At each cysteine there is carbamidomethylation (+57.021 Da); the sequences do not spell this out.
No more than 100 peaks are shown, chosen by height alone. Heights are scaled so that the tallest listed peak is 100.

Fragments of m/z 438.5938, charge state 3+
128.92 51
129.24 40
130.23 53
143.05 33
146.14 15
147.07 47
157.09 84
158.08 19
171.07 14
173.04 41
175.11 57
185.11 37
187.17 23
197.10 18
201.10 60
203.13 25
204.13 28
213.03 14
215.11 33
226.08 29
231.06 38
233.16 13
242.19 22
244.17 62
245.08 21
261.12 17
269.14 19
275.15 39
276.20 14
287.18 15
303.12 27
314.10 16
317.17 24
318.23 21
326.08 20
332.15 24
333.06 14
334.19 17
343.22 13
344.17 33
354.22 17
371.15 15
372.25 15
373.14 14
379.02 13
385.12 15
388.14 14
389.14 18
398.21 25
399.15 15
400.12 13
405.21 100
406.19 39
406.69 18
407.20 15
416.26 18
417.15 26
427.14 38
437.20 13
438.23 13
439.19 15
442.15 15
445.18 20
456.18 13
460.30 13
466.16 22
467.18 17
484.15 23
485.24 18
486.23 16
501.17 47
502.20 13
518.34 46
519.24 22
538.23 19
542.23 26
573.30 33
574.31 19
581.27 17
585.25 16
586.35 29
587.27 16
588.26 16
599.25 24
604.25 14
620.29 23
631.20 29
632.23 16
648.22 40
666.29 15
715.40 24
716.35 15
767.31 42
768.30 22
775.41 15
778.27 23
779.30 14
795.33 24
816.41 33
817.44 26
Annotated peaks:
mz,ion
147.07,y1
244.17,y2
372.25,y3
586.35,y5
715.40,y6
816.41,y7
185.11,b2
385.12,b4
599.25,b6
226.08,y2-H2O
354.22,y3-H2O
157.09,a2
Ranked matches:
  ALAEITETLKPK - 0.90
  RGVIIKQNETR - 0.05
Mods: none
Molecular formula: C59H104N14O19
Monoisotopic mass: 1312.7602 Da
Mass error: -0.5 ppm
Backbone bonds with an ion: 8 of 11
Observed mass: 1312.760 Da
Stretches of unproven order: A1-L2, A3-E4, T8-L9

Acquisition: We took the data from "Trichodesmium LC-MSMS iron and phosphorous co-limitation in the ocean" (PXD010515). In terms of species, the sample is from Trichodesmium erythraeum IMS101. Recorded for this sample: strain: IMS101. Digestion: trypsin. Spectra from Orbitrap Fusion. Fragment m/z values are accurate only to about 0.5.